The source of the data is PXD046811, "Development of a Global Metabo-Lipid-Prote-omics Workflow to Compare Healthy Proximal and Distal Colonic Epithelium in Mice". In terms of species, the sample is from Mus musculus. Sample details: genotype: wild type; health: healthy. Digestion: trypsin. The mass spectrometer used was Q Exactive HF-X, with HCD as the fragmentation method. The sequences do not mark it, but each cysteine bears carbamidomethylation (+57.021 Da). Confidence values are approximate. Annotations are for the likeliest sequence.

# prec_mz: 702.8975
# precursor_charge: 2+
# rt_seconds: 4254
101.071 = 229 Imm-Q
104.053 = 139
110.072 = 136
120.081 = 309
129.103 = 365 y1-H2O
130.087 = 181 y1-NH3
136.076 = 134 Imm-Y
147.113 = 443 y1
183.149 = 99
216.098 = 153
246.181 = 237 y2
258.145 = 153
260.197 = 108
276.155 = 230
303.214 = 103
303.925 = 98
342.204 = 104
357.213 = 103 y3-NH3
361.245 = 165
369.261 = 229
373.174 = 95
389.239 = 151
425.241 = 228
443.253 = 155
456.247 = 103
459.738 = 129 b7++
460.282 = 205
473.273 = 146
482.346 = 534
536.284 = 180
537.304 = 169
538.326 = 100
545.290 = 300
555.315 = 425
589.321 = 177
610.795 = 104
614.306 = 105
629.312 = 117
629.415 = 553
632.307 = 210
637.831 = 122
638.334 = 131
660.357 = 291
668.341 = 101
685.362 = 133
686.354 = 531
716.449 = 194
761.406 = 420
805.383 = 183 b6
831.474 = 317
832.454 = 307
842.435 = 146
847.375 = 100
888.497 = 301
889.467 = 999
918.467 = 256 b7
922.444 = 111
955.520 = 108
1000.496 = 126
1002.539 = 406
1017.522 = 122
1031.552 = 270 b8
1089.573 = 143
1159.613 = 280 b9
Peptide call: LRDYQELLQVK
Reliability: 0.99
Calculated monoisotopic mass: 1403.7773 Da
Share of listed intensity explained: 20%
Cleavages seen: 5 of 10
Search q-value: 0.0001
Measured neutral mass: 1403.780 Da
Likely interfering peptide: RVLLFSDGNSQGATAEAIEK/3 at m/z 702.70, with y2 at 276.155 | b3 at 369.261 | y3 at 389.239 | b4 at 482.346 | y5 at 589.321 | b5 at 629.415 | y6 at 660.357 | b6 at 716.449 | y7 at 761.406 | b7 at 831.474 | b8 at 888.497 | y9 at 889.467 | b9 at 1002.539 | y10 at 1017.522 | b10 at 1089.573